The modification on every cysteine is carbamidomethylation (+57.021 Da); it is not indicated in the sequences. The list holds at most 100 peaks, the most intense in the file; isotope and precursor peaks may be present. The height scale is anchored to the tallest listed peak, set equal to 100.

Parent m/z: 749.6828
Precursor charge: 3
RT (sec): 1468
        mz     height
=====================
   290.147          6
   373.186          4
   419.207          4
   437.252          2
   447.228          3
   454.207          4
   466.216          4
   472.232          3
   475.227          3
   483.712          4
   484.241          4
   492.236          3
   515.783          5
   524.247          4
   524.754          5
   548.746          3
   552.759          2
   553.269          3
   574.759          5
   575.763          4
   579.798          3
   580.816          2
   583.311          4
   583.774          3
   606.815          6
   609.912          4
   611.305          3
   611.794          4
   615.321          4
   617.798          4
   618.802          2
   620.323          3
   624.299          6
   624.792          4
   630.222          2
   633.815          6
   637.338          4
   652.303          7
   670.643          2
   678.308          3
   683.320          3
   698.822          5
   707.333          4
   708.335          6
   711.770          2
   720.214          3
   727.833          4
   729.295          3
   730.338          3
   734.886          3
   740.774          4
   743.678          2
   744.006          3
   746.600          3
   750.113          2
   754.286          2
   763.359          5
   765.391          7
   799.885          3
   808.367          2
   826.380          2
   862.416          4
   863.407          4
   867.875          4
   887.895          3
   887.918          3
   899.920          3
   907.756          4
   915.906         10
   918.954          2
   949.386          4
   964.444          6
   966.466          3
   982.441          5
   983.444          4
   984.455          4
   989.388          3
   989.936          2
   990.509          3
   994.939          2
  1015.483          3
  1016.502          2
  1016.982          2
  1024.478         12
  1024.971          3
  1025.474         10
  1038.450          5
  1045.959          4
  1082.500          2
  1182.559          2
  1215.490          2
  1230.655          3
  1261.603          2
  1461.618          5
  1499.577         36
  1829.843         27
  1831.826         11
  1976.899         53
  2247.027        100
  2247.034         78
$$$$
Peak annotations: 290.147 [y(2)] | 454.207 [b(10) 2+] | 475.227 [b(6)] | 524.247 [y(4)] | 574.759 [b(13)-H2O 2+] | 583.774 [b(13) 2+] | 624.299 [b(14)-H2O 2+] | 652.303 [y(5)] | 683.320 [y(19) 3+] | 730.338 [y(13)-H2O 2+] | 743.678 [precursor-H2O 3+] | 744.006 [precursor-H2O 3+ isotope] | 765.391 [y(6)] | 862.416 [b(18) 2+] | 964.444 [b(11)] | 982.441 [y(8)] | 983.444 [y(8) isotope] | 984.455 [y(8) 2nd isotope] | 1015.483 [y(19)-H2O 2+] | 1024.478 [y(19) 2+] | 1024.971 [y(19) 2+ isotope] | 1182.559 [y(10)] | 1829.843 [y(17)] | 1976.899 [y(18)] | 2247.034 [precursor]
Call: AGAAFGTGHHGTTVGCLQAYDR
Posterior probability: 0.99
Molecular formula: C95H143N31O31S; Precursor error: -0.9 ppm; Species: Caulobacter vibrioides; Termini: one end was not made by the enzyme

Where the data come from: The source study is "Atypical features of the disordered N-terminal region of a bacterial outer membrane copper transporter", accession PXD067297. The sample was sourced from Caulobacter vibrioides NA1000. Sample details: strain: NA1000; medium: PYE. Digestion enzyme: trypsin. Acquired on timsTOF Pro.